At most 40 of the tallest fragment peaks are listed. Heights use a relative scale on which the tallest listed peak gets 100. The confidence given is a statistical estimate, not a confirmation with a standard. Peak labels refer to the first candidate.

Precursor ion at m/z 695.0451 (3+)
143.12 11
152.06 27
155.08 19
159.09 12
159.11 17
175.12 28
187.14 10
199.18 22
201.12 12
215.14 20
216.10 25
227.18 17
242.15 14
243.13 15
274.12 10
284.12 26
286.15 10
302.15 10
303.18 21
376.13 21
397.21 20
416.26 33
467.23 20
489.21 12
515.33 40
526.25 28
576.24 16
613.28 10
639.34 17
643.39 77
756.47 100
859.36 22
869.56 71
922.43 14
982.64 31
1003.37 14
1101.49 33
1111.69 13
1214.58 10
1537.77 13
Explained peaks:
175.12,y1
303.18,y2
416.26,y3
515.33,y4
643.39,y5
756.47,y6
869.56,y7
982.64,y8
1111.69,y9
216.10,b2
376.13,b3
489.21,b4
576.24,b5
859.36,b8
1101.49,b10
1214.58,b11
286.15,y2-17
155.08,internal-PG
199.18,internal-II-28
201.12,internal-LS
215.14,internal-EL-28
227.18,internal-II
242.15,internal-LQ
243.13,internal-EL
274.12,internal-C(+57.02)L
397.21,internal-PGEL
526.25,internal-PGELE
639.34,internal-PGELEI
Best match: SQC(+57.02)LSPGELEIILQVIQR
Confidence: 0.99
Molecular formula: C90H155N25O29S | Calculated monoisotopic mass: 2082.1143 Da | Cleavages seen: 14 of 17 | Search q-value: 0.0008

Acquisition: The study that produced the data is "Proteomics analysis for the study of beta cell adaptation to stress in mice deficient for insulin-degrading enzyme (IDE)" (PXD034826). The sample was obtained from Mus musculus. Experimental condition: strain: NOD; material: pancreatic islets. The proteins were cleaved with trypsin. Instrument | timsTOF. Processing: isotope clusters collapsed and converted to charge 1; other peaks left as measured.